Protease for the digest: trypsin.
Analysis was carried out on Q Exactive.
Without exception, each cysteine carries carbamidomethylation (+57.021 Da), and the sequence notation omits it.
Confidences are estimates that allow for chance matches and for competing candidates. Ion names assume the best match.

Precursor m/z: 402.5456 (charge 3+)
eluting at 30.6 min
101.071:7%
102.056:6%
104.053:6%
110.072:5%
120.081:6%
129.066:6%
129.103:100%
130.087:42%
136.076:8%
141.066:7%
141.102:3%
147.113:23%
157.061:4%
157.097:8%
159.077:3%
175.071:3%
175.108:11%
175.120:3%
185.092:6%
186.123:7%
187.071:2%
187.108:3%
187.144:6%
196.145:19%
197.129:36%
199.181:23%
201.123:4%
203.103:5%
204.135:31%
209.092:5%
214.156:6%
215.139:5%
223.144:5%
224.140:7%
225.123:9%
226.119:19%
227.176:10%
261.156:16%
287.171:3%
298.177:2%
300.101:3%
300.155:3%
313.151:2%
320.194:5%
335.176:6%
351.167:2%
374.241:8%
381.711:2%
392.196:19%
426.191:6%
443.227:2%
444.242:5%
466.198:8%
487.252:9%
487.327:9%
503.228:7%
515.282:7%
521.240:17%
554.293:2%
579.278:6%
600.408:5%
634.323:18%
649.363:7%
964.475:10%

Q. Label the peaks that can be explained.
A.
101.071	a_1
102.056	imm. E
104.053	imm. M
129.103	y_1-H2O
130.087	y_1-NH3
147.113	y_1
186.123	y_2-H2O
187.108	y_2-NH3
204.135	y_2
214.156	a_2
224.140	b_2-H2O
225.123	b_2-NH3
300.155	int. LEG
335.176	y_3
381.711	y_7++
392.196	y_4
444.242	int. LSDK
503.228	y_5-H2O
521.240	y_5
554.293	b_5-H2O
634.323	y_6
964.475	y_9

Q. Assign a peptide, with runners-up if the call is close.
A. QLSDKLEGMGK
Conf.: very strong, 99%
Other candidates: none